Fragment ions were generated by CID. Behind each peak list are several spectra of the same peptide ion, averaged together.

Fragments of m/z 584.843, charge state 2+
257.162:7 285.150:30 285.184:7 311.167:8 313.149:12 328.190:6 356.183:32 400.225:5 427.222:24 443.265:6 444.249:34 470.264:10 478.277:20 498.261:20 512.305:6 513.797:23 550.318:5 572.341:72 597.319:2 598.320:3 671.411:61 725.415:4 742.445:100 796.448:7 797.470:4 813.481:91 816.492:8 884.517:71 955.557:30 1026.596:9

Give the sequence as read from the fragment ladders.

With a charge of 2+, the precursor at m/z 584.843 amounts to 1167.671 Da as a neutral molecule.

y series | from C-terminus | start H2O + H+ (19.018):
y? 444.249: +425.231 = unidentified residues
y? 572.341: +128.092 = K
y? 671.411: +99.070 = V
y? 742.445: +71.034 = A
y? 813.481: +71.036 = A
y? 884.517: +71.036 = A
y? 955.557: +71.040 = A
y? 1026.596: +71.039 = A
From the last y ion to the whole peptide (MH+): 142.08 = perhaps A + A

Stepping through the b ions from the N-terminus, beginning from a proton (1.007):
b? 285.150: +284.143 = a gap, perhaps F + H, or Q + R
b? 356.183: +71.033 = A
b? 427.222: +71.039 = A
b? 498.261: +71.039 = A
b? 597.319: +99.058 = V
b? 725.415: +128.096 = K
How far from the last b ion to MH+ minus water? 425.25 = unidentified residues

The steps fix {142.08}AAAAAVK{425.231}, where a mass stands for residues that they leave open.

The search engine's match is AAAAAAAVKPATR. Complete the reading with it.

142.08: AA, 142.074 by calculation
425.231: PATR, 425.239 by calculation
The whole peptide comes to 1167.672 Da, against 1167.671 measured.

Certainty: confident
Assignments:
ion	m/z
y7	742.445
y8	813.481
y5	572.341
y9	884.517
y6	671.411
y4	444.249
b5	356.183
b4	285.150
y10	955.557
b6	427.222
y11++	513.797
b7	498.261
y10++	478.277
a7	470.264
y11	1026.596
y8-NH3	796.448
a5	328.190
b9	725.415
b8	597.319